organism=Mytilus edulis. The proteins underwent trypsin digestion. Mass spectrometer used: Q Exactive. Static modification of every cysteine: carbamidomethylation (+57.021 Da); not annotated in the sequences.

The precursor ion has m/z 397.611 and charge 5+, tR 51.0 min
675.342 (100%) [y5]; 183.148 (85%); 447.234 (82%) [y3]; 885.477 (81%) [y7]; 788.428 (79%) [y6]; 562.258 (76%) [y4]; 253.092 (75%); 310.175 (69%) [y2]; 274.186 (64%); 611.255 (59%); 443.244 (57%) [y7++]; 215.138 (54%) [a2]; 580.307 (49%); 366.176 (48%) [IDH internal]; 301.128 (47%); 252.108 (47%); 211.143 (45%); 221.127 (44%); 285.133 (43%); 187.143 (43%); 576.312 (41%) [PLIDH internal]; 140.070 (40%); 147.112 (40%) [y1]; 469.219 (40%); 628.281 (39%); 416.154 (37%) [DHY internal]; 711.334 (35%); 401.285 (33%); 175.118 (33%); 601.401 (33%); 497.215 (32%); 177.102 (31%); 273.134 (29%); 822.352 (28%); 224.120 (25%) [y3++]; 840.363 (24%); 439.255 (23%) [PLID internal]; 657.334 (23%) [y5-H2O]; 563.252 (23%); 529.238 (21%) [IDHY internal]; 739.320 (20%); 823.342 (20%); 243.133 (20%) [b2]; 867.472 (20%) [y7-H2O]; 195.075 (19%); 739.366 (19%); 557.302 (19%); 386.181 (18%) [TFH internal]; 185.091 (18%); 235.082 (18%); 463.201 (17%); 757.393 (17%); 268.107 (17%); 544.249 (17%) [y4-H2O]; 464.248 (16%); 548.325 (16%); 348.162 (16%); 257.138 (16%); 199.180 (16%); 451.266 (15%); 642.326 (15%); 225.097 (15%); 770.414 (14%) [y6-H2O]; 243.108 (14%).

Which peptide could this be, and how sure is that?
LETFHNQTKPLIDHYK
Estimated probability: 0.99

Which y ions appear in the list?
y1, y2, y3, y4, y5, y6 and y7.

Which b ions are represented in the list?
b2.